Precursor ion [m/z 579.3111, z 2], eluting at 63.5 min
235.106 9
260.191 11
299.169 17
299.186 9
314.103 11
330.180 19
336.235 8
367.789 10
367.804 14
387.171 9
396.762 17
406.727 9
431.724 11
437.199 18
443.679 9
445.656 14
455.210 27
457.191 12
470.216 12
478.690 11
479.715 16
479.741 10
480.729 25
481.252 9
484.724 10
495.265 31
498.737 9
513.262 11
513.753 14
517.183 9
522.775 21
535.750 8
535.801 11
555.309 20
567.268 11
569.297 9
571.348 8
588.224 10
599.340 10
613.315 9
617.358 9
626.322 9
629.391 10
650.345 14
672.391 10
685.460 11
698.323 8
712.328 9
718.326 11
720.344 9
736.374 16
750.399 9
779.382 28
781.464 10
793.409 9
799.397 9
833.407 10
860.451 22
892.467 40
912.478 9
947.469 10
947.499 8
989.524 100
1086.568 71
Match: APPLEDLAGFK
Est. probability: 0.99
Not ruled out: nothing close
Elemental formula: C54H84N12O16
Matched intensity: 34%
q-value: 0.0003
Taxon: Bos taurus
Order not shown by the fragments: D6-L7, A8-K11
Labelled peaks: y(9) at 989.52, y(10) at 1086.57, y(8) at 892.47, y(9)^2 at 495.27, y(7) at 779.38, internal-PLED at 455.21, b(7) at 736.37, y(6) at 650.35

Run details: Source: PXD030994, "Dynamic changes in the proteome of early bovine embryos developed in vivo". In terms of species, the sample is from Bos taurus. For digestion, trypsin was used. Instrument for these spectra: timsTOF Pro.